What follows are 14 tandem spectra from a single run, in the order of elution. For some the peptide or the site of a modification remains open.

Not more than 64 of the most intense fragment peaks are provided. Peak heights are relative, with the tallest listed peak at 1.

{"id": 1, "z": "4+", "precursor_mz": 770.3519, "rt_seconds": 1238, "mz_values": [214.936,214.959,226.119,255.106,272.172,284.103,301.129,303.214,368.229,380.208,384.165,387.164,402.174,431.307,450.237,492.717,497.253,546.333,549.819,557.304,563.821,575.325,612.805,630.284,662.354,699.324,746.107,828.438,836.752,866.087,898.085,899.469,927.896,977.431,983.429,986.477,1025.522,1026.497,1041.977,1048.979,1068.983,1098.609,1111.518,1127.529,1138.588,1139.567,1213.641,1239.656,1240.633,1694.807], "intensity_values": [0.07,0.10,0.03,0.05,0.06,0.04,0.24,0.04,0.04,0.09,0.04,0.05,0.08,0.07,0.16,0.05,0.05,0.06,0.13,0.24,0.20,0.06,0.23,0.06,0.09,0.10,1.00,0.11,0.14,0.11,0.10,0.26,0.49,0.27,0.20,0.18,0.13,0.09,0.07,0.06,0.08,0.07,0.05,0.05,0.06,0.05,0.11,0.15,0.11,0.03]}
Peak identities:
303.214 y2 +KR
575.325 y5 +SAN
662.354 y6 +S
380.208 y7(2+) +P
612.805 y11(2+)
699.324 y20(3+)
898.085 y25(3+)
387.164 b4
983.429 b9
927.896 b18(2+)
977.431 b19(2+) +V
828.438 y8-98
899.469 y9-98
450.237 y9-98(2+)
563.821 y11-98(2+)
255.106 b3-18
1111.518 b22-98(2+)
Suggested sequence: GSQNSSEHRPPASSTSEDVKAS(+79.97)PSSANKR
Reliability: 90%
Monoisotopic mass: 3077.3800 Da
Precursor error: -0.5 ppm
Explained intensity: 40%
Precursor neutral mass: 3077.378 Da

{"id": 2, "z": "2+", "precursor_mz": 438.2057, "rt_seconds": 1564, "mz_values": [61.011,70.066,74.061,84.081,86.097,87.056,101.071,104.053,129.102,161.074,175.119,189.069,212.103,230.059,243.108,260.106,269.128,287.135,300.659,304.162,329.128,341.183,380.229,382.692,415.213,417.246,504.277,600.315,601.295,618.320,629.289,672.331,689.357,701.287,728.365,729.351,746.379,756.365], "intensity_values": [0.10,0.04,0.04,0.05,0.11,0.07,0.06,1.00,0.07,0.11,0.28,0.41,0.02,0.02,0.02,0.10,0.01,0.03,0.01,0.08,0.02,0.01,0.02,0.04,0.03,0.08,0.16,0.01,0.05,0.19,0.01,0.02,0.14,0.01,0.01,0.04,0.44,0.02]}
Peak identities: none made
Suggested sequence: not identified
Precursor neutral mass: 874.397 Da

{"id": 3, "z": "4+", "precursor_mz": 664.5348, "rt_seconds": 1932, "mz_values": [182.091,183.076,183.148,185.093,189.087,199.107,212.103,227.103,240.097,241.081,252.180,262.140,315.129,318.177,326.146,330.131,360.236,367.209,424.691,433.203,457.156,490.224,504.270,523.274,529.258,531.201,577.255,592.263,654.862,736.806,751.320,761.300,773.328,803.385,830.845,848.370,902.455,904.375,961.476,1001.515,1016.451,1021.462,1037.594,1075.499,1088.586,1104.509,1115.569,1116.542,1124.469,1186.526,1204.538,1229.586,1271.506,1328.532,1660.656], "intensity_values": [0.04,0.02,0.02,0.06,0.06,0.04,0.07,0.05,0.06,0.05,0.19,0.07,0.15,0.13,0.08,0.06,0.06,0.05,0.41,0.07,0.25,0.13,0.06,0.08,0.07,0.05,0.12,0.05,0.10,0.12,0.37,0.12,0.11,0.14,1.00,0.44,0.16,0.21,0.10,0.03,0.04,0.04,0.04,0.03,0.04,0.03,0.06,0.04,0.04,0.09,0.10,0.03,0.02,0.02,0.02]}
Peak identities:
318.177 y3 +GNK
433.203 y4 +N(+0.98)
490.224 y5 +G
577.255 y6 +S
751.320 y8 +SS
848.370 y9 +P
424.691 y9(2+)
189.087 b2 +TS
1016.451 b10
1204.538 b12 +ST
773.328 b15(2+) +PED
1660.656 b16 +D
830.845 b16(2+)
904.375 b17(2+) +F
1124.469 y21-18(2+)
315.129 b4-18
1186.526 b12-18
185.093 PS internal
199.107 TP internal
227.103 PE internal
457.156 PEDD internal
531.201 PSSSGN(+0.98) internal
Suggested sequence: TSGSGFHREGSTPEDDFPSSSGN(+0.98)GNK
Reliability: 85%
Other contenders: TSGSGFHREGSTPEDDFPSSSGNGN(+0.98)K, probability 5%
Monoisotopic mass: 2654.1117 Da
Precursor error: -0.6 ppm
Explained intensity: 65%
From protein: Pre-mRNA-splicing regulator WTAP (Wtap, Q9ER69)
Location: 287-312
Precursor neutral mass: 2654.110 Da

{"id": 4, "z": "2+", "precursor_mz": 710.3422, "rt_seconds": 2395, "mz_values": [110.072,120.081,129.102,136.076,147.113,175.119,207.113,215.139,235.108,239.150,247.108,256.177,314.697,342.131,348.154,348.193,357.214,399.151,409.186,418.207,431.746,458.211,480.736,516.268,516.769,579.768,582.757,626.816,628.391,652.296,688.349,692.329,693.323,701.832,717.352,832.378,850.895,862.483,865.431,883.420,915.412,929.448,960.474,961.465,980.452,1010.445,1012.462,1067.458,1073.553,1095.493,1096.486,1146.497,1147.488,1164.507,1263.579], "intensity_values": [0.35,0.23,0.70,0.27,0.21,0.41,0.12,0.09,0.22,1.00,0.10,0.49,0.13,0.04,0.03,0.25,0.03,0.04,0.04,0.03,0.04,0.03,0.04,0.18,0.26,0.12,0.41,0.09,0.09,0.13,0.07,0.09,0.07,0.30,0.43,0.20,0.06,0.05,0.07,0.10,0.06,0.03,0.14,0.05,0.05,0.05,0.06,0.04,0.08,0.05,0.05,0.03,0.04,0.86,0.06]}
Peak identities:
147.113 y1 +K
1067.458 y8
1164.507 y9 +P
582.757 y9(2+)
1263.579 y10 +V
256.177 b2 +RV
865.431 b7
129.102 y1-18
409.186 y3-18
1146.497 y9-18
1147.488 y9-17
239.150 b2-17
701.832 prec-17(2+)
110.072 immonium H
136.076 immonium Y
Suggested sequence: RVPYHDPQIS(+79.97)K
Reliability: 80%
Other contenders: RVPY(+79.97)HDPQISK, probability 10%
From protein: Nuclear protein MDM1 (Mdm1, Q9D067)
Location: 57-67
Precursor neutral mass: 1418.670 Da

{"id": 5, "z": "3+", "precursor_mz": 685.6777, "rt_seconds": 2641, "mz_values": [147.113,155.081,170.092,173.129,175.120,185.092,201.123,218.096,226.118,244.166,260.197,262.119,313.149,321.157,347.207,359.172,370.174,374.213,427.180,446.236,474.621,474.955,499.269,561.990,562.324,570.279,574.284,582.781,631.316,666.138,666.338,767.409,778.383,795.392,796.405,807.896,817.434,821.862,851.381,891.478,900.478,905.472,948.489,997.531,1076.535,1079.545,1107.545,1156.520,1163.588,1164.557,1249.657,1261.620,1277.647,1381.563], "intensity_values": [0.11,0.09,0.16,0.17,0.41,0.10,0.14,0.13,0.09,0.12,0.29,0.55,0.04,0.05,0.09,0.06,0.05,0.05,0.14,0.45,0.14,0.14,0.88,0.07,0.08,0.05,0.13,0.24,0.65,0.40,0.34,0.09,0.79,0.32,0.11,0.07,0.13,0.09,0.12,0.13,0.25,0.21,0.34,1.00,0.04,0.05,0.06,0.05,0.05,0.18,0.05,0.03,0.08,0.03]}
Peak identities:
175.120 y1 +R
446.236 y4 +PSS
631.316 y6 +GQ
778.383 y7 +F
891.478 y8 +L
948.489 y9 +G
1076.535 y10 +Q
1163.588 y11 +S
666.338 y13(2+) +AP
905.472 y18(2+)
570.279 b5
795.392 b8 +PGA
1107.545 b11 +PSQ
1164.557 b12 +G
582.781 b12(2+)
1277.647 b13 +L
218.096 a2
1079.545 a11
155.081 GP internal
185.092 PS internal
226.118 QP internal
313.149 PSQ internal
370.174 PSQG internal
Suggested sequence: NMGPR(+14.02)PGAPSQGLFGQPSSR
Reliability: 85%
Other contenders: another sequence or form, probability 15%
Monoisotopic mass: 2054.0116 Da
Precursor error: -0.2 ppm
Explained intensity: 46%
From protein: Nuclear receptor coactivator 5 (Ncoa5, Q91W39)
Location: 496-515
Precursor neutral mass: 2054.011 Da

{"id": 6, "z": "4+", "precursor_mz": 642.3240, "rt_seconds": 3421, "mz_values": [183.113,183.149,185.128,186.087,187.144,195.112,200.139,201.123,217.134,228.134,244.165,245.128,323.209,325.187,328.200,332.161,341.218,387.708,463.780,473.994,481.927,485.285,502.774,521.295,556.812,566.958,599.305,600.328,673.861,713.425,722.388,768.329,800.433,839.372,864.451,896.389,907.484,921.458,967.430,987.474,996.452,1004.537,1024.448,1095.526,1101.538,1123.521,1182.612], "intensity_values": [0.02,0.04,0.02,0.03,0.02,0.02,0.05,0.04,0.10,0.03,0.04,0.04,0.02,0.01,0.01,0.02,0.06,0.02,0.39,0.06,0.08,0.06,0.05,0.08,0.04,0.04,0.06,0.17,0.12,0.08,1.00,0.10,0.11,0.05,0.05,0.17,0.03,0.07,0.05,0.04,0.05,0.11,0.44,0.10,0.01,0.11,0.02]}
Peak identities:
713.425 y7
463.780 y9(2+) +GR
521.295 y10(2+) +N(+0.98)
556.812 y11(2+) +A
600.328 y12(2+) +S
673.861 y13(2+) +F
722.388 y14(2+) +P
481.927 y14(3+)
800.433 y16(2+) +GV
768.329 b6
839.372 b7 +A
896.389 b8 +G
967.430 b9 +A
1024.448 b10 +G
1123.521 b11 +V
328.200 y3-17
485.285 y5-18
1182.612 y12-17
996.452 a10
1095.526 a11
185.128 LA internal
186.087 GAG internal
217.134 PF-28 internal
228.134 AGV internal
245.128 PF internal
325.187 AGVP internal
332.161 PFS internal
Suggested sequence: RSYETMAGAGVPFSAN(+0.98)GRPLASGIR
Reliability: 99%
Monoisotopic mass: 2565.2758 Da
Precursor error: -3.5 ppm
Explained intensity: 80%
From protein: Metastasis-associated protein MTA2 (Mta2, Q9R190)
Location: 560-584
Precursor neutral mass: 2565.267 Da

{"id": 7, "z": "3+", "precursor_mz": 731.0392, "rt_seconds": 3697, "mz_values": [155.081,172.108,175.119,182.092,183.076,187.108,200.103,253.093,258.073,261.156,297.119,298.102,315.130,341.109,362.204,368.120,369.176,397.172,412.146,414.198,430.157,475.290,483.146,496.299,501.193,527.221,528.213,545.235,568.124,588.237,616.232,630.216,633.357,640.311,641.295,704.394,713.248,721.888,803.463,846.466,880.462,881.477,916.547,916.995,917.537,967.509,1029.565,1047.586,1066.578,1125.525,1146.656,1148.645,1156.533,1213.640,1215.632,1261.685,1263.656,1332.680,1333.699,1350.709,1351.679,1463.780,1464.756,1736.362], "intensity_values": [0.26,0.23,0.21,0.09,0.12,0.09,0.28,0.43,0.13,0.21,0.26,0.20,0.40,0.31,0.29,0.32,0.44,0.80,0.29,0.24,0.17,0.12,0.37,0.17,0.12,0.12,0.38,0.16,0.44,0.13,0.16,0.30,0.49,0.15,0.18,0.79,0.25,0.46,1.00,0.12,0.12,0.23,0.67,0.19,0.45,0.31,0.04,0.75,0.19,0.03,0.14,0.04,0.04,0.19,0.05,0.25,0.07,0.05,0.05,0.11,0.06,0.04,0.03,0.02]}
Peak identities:
175.119 y1 +R
496.299 y4 +LAH
880.462 y8
967.509 y9 +S
1066.578 y10 +V
1213.640 y11 +F
1350.709 y12 +H
1463.780 y13 +L
881.477 y16(2+) +AVQ
916.995 y17(2+) +A
258.073 b2 +(+27.99)-ND
430.157 b4 +TA
501.193 b5 +A
1125.525 b10
1332.680 y12-18
1333.699 y12-17
341.109 b3-18
412.146 b4-18
Suggested sequence: (+27.99)-NDTAAVQLHFVSGNNVLAHR
Reliability: 75%
Other contenders: another sequence or form, probability 25%
Precursor neutral mass: 2190.096 Da

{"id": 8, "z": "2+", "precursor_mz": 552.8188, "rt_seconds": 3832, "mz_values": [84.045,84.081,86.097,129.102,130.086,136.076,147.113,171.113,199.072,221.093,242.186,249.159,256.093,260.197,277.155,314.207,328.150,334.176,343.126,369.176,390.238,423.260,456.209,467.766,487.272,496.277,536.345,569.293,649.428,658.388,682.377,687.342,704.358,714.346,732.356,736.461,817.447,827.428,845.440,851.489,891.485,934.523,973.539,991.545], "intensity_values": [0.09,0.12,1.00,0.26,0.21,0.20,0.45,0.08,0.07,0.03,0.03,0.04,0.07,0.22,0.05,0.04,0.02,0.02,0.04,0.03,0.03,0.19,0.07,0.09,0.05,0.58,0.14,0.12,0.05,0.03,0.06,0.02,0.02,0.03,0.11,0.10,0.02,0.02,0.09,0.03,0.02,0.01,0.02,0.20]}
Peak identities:
147.113 y1 +K
260.197 y2 +L
423.260 y3 +Y
536.345 y4 +L
649.428 y5 +I
736.461 y6 +S
851.489 y7 +D
934.523 y8 +T(-18.01)
467.766 y8(2+)
991.545 y9 +G
496.277 y9(2+)
171.113 b2 +LG
369.176 b4 +T(-18.01)D
456.209 b5 +S
569.293 b6 +I
682.377 b7 +L
845.440 b8 +Y
129.102 y1-18
130.086 y1-17
242.186 y2-18
973.539 y9-18
487.272 y9-18(2+)
827.428 b8-18
817.447 a8
199.072 T(-18.01)D internal
249.159 LY-28 internal
256.093 GT(-18.01)D internal
277.155 LY internal
314.207 SIL internal
343.126 GT(-18.01)DS internal
390.238 ILY internal
84.081 immonium K-17
86.097 immonium L/I
136.076 immonium Y
Suggested sequence: LGT(-18.01)DSILYLK
Reliability: 85%
Other contenders: another sequence or form, probability 15%
Monoisotopic mass: 1103.6227 Da
Precursor error: +0.3 ppm
Explained intensity: 92%
From protein: Sal-like protein 4 (Sall4, Q8BX22)
Location: 142-151
Precursor neutral mass: 1103.623 Da

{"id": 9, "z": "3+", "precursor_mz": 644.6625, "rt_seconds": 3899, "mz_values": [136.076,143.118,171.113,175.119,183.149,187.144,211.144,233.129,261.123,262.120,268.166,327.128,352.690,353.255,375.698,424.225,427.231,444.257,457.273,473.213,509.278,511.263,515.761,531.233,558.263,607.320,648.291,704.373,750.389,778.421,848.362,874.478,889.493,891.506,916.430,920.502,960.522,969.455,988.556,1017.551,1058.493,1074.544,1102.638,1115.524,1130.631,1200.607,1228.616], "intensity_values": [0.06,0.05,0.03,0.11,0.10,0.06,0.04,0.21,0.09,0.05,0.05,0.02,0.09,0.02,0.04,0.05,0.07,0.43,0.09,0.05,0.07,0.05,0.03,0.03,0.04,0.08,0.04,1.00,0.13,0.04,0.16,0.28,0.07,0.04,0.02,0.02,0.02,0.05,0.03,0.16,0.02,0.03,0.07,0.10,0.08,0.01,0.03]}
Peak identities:
175.119 y1 +R
444.257 y4 +PAT
607.320 y5 +Y
704.373 y6 +P
352.690 y6(2+)
874.478 y8 +GL
171.113 b2 +GL
848.362 b7
473.213 b8(2+) +P
1115.524 b10 +LG
558.263 b10(2+)
1228.616 b11 +L
427.231 y4-17
750.389 b7-98
375.698 b7-98(2+)
424.225 b8-98(2+)
960.522 b9-98
1017.551 b10-98
509.278 b10-98(2+)
1130.631 b11-98
143.118 a2
1200.607 a11
183.149 PL-28 internal
211.144 PL internal
233.129 PY-28 internal
261.123 PY internal
268.166 PLG internal
511.263 PREQ internal
136.076 immonium Y
Suggested sequence: GLS(+79.97)PREQPLGLPYPATR
Reliability: 95%
Monoisotopic mass: 1930.9666 Da
Precursor error: -0.5 ppm
Explained intensity: 84%
From protein: Nuclear receptor corepressor 1 (Ncor1, Q60974)
Location: 1640-1656
Precursor neutral mass: 1930.966 Da

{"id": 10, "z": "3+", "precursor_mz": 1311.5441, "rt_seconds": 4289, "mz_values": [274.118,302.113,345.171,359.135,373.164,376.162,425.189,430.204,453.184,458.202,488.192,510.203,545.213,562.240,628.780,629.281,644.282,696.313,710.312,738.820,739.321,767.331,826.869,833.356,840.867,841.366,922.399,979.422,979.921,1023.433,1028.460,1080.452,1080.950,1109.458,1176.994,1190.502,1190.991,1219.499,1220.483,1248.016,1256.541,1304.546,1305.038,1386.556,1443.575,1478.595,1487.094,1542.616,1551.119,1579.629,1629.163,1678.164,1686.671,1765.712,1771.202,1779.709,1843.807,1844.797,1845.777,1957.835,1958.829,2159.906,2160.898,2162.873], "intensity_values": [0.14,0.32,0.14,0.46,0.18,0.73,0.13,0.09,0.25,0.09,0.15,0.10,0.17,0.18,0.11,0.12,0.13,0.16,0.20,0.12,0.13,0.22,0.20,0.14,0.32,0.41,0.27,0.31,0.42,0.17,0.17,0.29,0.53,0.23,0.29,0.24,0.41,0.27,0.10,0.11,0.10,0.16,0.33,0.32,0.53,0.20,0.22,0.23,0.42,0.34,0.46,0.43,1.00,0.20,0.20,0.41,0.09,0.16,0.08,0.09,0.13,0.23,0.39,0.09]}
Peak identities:
376.162 y3 +WGN
562.240 y4 +W
833.356 y7 +GVD
453.184 b6
510.203 b7 +G
1028.460 b12
1256.541 b16
628.780 b16(2+)
710.312 b17(2+) +Y
738.820 b18(2+) +G
767.331 b19(2+) +G
840.867 b20(2+) +F
1843.807 b21 +Y
922.399 b21(2+)
1957.835 b22 +N
979.422 b22(2+)
2159.906 b24 +SD
1080.452 b24(2+)
1190.502 b26(2+) +GY
1304.546 b29(2+) +GGN
359.135 y3-17
545.213 y4-17
1478.595 y13-18
425.189 a6
458.202 GVDW internal
488.192 DWW internal
629.281 b16(2+) isotope
739.321 b18(2+) isotope
841.366 b20(2+) isotope
979.921 b22(2+) isotope
1080.950 b24(2+) isotope
1305.038 b29(2+) isotope
1844.797 b21 isotope
1958.829 b22 isotope
2160.898 b24 isotope
Suggested sequence: SGGGGHGGSR(+14.02)GFGGGGYGGFYNSDGYGGNYNSQGVDWWGN
Reliability: 35%
Other contenders: another sequence or form, probability 65%
Precursor neutral mass: 3931.610 Da

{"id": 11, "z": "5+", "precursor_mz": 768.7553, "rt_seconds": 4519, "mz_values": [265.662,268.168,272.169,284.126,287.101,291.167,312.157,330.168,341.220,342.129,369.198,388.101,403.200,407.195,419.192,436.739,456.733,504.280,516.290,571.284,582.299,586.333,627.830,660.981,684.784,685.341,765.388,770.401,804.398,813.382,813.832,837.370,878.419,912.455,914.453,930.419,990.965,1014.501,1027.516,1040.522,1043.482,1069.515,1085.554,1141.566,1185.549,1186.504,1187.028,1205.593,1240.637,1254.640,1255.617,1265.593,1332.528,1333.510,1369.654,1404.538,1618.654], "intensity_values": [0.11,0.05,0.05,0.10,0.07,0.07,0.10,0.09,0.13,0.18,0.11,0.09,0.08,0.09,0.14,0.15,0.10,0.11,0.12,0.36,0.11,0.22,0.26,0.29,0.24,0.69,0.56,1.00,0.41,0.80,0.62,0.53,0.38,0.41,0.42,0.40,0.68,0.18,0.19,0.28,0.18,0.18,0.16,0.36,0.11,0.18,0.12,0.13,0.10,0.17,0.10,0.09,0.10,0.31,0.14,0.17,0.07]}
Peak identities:
504.280 y4
813.382 y7 +GHD
407.195 y7(2+)
912.455 y8 +V
456.733 y8(2+)
1040.522 y9 +Q
1141.566 y10 +T
571.284 y10(2+)
1254.640 y11 +L
627.830 y11(2+)
1369.654 y12 +D
685.341 y12(2+)
990.965 y19(2+)
660.981 y19(3+)
1069.515 y29(3+)
1618.654 b14
930.419 b16(2+) +KI
1043.482 b18(2+) +PE
1186.504 b22(2+)
287.101 DGGG internal
312.157 DLT-18 internal
330.168 DLT internal
342.129 PED internal
Suggested sequence: YS(-18.01)KDTGLM(+15.99)FCGWCQKIPEDGGGVDLTQVGHDELSR
Reliability: 10%
Other contenders: YSKD(-18.01)TGLM(+15.99)FCGWCQKIPEDGGGVDLTQVGHDELSR, probability 10%; YSKDT(-18.01)GLM(+15.99)FCGWCQKIPEDGGGVDLTQVGHDELSR, probability 5%; another sequence or form, probability 75%
Precursor neutral mass: 3838.740 Da

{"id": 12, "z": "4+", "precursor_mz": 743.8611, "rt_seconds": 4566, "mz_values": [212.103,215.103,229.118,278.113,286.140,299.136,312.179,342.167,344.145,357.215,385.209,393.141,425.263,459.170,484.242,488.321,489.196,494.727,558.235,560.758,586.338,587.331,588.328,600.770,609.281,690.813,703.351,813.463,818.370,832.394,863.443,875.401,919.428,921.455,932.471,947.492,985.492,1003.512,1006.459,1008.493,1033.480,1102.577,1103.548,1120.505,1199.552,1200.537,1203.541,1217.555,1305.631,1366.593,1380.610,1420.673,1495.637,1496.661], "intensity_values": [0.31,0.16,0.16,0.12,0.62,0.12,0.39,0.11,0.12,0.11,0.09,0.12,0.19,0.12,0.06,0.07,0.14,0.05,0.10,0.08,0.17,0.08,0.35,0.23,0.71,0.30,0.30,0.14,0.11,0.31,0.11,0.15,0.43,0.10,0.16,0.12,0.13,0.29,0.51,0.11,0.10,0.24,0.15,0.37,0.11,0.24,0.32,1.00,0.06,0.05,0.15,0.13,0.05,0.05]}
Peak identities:
1033.480 y8
1120.505 y9 +S
560.758 y9(2+)
1217.555 y10 +P
609.281 y10(2+)
921.455 b8
1008.493 b9 +S
1199.552 y10-18
1200.537 y10-17
600.770 y10-17(2+)
1305.631 y24-17(2+)
385.209 SSLP internal
Suggested sequence: TPFHTSLHSGTSKSSSLPSY(+79.97)GRTTLSR
Reliability: 55%
Other contenders: another sequence or form, probability 45%
Precursor neutral mass: 2971.415 Da

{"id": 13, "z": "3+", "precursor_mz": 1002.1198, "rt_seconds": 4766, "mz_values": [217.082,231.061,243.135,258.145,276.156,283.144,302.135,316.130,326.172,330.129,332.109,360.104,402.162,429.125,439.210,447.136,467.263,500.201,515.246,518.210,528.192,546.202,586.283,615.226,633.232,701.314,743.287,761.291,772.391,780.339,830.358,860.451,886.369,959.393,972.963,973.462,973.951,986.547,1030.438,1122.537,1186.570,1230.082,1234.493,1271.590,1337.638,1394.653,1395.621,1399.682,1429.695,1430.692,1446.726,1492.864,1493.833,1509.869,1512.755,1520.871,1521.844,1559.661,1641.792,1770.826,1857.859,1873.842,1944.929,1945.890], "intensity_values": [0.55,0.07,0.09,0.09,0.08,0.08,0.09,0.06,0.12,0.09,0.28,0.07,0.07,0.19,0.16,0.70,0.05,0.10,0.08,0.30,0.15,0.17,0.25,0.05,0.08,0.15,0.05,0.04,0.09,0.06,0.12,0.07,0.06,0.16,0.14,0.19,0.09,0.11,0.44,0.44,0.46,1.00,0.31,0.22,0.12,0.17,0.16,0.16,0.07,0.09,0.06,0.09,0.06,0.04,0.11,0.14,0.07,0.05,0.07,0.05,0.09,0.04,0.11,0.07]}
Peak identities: none made
Suggested sequence: no peptide assigned
Precursor neutral mass: 3003.338 Da

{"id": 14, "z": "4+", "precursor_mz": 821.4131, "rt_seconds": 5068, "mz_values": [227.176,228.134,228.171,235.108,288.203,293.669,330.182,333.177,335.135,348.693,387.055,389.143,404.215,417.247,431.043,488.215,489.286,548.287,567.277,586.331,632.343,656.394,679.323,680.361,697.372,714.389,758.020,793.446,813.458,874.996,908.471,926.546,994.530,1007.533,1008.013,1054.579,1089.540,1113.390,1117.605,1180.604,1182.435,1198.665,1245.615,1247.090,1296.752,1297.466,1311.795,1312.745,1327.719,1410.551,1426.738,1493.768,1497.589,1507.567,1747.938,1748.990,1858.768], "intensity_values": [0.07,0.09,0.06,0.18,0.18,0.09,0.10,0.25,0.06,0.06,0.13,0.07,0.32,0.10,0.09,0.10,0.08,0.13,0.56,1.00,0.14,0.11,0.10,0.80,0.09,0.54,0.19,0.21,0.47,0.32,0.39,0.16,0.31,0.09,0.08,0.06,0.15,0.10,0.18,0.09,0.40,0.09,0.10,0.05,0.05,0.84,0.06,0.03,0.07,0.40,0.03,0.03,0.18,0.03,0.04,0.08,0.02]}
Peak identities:
333.177 y3 +GEK
404.215 y4 +A
567.277 y5 +Y
680.361 y6 +I
793.446 y7 +I
908.471 y8 +D
1858.768 y18
228.171 b2 +VK
1311.795 b13
656.394 b13(2+)
714.389 b22(3+)
1245.615 b25(2+) +MCD
228.134 LGG internal
335.135 NGY internal
Suggested sequence: VKKPVIAAVNGYALGGGCE(-18.01)LAM(+15.99)MCDIIYAGEK
Reliability: 25%
Other contenders: VKKPVIAAVNGYALGGGCE(-18.01)LAMM(+15.99)CDIIYAGEK, probability 5%; another sequence or form, probability 70%
Precursor neutral mass: 3281.623 Da

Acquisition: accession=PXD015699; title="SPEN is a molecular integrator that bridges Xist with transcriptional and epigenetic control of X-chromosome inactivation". Organism of origin: Mus musculus. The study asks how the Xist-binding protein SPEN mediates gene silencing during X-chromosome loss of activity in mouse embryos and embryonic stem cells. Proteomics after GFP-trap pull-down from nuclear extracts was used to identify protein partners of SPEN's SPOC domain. Sample details: material: nuclear extract; extract: GFP-trap immunoprecipitate. Digestion: trypsin. Acquisition: HCD on Q Exactive HF-X.